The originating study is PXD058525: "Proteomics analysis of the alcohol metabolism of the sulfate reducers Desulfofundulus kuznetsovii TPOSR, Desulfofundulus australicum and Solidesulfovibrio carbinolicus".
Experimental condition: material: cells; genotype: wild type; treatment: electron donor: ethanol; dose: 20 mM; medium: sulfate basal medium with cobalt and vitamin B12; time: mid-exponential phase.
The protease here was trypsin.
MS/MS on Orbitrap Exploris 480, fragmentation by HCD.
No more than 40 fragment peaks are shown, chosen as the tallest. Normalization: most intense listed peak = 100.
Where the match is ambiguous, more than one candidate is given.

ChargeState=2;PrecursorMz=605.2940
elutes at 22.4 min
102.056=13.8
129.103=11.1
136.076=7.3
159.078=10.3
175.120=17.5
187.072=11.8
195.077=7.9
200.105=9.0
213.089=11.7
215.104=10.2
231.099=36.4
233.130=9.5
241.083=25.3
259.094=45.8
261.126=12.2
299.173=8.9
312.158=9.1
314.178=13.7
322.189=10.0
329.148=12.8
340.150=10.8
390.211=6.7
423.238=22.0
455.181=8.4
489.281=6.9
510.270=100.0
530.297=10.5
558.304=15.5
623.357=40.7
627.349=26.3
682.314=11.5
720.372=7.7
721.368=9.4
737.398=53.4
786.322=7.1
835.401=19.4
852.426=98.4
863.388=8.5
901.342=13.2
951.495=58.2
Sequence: EEVDNLSTFR (confidence 99%)
Mods: none; Chemical formula: C51H80N14O20; Matched intensity: 73%; Bonds covered: 8 of 9; Order taken from the database: none
Ions assigned: {"y1 +R": 175.120, "y2 +F": 322.189, "y3 +T": 423.238, "y4 +S": 510.270, "y5 +L": 623.357, "y6 +N": 737.398, "y7 +D": 852.426, "y8 +V": 951.495, "b2 +EE": 259.094, "y6-NH3": 720.372, "y7-NH3": 835.401, "b2-H2O": 241.083, "b3-H2O": 340.150, "b4-H2O": 455.181, "b6-H2O": 682.314, "a1": 102.056, "a2": 231.099, "internal VD": 215.104, "internal VDN": 329.148}